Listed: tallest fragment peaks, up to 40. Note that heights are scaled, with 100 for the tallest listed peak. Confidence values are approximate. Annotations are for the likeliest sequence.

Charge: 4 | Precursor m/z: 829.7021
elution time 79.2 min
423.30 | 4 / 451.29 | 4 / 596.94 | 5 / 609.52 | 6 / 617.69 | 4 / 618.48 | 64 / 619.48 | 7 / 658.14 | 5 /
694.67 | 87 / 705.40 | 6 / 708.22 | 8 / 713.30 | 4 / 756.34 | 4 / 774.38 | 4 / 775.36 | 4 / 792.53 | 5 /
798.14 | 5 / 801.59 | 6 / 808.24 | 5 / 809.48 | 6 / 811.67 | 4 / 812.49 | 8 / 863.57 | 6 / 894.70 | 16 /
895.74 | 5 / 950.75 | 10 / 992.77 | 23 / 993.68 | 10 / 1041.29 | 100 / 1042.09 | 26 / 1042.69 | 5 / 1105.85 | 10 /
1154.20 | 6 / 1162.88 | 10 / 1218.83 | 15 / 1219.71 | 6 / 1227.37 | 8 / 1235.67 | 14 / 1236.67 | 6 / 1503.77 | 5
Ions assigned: 894.70 -> y15²⁺, 992.77 -> y17²⁺ +PV, 1041.29 -> y18²⁺ +P, 694.67 -> y18³⁺, 1105.85 -> y19²⁺ +E, 1162.88 -> y20²⁺ +N, 1227.37 -> y21²⁺ +E, 618.48 -> b3 +(+304.21)-SLL, 705.40 -> b4 +S, 792.53 -> b5 +S, 863.57 -> b6 +A, 1235.67 -> b9 +ENE, 619.48 -> b3 isotope, 1236.67 -> b9 isotope
Best hit: (+304.21)-SLLSSAENEPPVPLVSNWRPPQPINNR
Confidence: high
Monoisotopic mass: 3314.7696 Da; Error: +2.9 ppm; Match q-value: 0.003; From protein: Carbonic anhydrase 3 (CA3, P07451); Protein positions: 227-253; Organism: Homo sapiens; Observed mass: 3314.779 Da

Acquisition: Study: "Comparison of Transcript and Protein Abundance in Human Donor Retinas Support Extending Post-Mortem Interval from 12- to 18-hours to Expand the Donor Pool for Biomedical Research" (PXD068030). The sample was obtained from Homo sapiens. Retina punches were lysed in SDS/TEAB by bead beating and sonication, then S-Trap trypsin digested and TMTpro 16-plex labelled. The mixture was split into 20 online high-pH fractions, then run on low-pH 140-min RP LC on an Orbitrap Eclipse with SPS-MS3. Experimental condition: material: retina (macular punch inferior to fovea); mixed in multiplex: post-mortem interval 12 h and 18 h, 7 donors; fraction: high pH fraction 30% acetonitrile. The protease used was trypsin. How were the spectra acquired? On Orbitrap Eclipse, using CID. Fragment tolerance: 0.5 m/z.